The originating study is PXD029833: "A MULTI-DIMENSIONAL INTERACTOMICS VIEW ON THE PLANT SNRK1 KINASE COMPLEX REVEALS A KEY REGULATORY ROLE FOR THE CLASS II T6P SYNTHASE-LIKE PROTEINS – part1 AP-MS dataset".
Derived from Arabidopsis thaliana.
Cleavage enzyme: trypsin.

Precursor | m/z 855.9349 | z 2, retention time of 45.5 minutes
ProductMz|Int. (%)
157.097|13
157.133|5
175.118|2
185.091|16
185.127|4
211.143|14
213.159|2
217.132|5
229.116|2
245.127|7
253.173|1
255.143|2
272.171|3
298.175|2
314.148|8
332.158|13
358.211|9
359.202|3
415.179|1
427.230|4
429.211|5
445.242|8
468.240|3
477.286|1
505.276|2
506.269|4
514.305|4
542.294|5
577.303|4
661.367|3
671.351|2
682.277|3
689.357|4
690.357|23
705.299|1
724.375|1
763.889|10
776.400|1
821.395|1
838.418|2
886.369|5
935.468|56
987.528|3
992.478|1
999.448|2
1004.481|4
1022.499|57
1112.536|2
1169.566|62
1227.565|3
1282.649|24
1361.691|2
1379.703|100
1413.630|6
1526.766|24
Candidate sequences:
- SPFPLFSPNFAFSPR, probability 99%
Modifications: none; Calculated mass: 1709.8566 Da; Precursor mass error: -0.8 ppm; Share of listed intensity explained: 91%; Bond coverage: 13 of 14; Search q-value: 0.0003; Neutral mass: 1709.855 Da
Annotated peaks: y12 at 1379.703, y10 at 1169.566, y9 at 1022.499, y8 at 935.468, y11 at 1282.649, y13 at 1526.766, y12 2+ at 690.357, b2 at 185.091, int. PL at 211.143, a2 at 157.097, b3 at 332.158, y13 2+ at 763.889, int. FPL at 358.211, b3-H2O at 314.148, int. PLFS at 445.242, int. PF at 245.127, b4 at 429.211, int. PF-CO at 217.132, b5 at 542.294, y4 at 506.269, y5 at 577.303, y9-H2O at 1004.481, b6 at 689.357, y8 2+ at 468.240, a6 at 661.367, y2 at 272.171, y3 at 359.202, y7 at 838.418, y1 at 175.118, y12-H2O at 1361.691, b6-H2O at 671.351, int. FPLF at 505.276, y2-NH3 at 255.143, y6 at 724.375, b7 at 776.400, y7-NH3 at 821.395